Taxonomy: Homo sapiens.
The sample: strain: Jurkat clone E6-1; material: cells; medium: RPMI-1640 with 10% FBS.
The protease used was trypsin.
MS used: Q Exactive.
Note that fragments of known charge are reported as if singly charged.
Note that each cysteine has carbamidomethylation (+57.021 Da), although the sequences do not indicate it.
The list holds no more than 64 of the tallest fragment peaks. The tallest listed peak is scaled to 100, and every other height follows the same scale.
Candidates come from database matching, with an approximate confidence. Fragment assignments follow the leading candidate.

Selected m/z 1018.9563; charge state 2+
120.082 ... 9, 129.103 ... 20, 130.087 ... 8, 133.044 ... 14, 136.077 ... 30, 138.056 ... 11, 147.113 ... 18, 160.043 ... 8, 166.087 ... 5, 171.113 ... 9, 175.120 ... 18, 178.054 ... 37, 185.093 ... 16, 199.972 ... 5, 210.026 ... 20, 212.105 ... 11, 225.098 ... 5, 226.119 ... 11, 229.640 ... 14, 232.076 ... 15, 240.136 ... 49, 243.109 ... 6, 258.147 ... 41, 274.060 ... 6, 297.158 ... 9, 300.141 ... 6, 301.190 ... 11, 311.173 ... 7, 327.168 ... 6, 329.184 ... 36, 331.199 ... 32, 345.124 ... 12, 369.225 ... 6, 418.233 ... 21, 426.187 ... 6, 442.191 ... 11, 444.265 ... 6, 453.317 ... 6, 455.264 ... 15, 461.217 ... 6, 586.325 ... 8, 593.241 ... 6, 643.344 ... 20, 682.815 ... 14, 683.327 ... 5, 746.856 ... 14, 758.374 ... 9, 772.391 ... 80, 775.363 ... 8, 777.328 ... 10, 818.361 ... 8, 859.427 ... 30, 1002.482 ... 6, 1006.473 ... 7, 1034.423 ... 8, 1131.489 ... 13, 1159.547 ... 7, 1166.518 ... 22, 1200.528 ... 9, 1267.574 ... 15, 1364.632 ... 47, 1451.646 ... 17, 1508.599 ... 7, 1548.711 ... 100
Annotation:
147.11  y1+
331.20  y3+
418.23  y4+
772.39  y7+
859.43  y8+
1166.52  y10+
1267.57  y11+
1364.63  y12+
682.82  y12++
1451.65  y13+
1548.71  y14+
258.15  b3+
329.18  b4+
129.10  y1-H2O+
130.09  y1-NH3+
240.14  b3-H2O+
311.17  b4-H2O+
301.19  a4+
185.09  int(PS)
226.12  int(PQ)
232.08  int(AC)
345.12  int(CPS)
593.24  int(PTCFS)
120.08  Imm-F
133.04  Imm-C(cam)
Proposed peptide: GSLACPSPTCFSPQESPSK (prob. 0.99)
PTMs: only the fixed ones | Elemental formula: C85H133N23O31S2 | Theoretical neutral mass: 2035.8979 Da | Cleavages seen: 12 of 18 | Source protein: G protein-regulated inducer of neurite outgrowth 1 (GPRIN1, Q7Z2K8) | Location: 89-107 | Species: Homo sapiens | Measured neutral mass: 2035.898 Da | Order taken from the database: G1-L3, C10-F11, P13-E15, P17-S18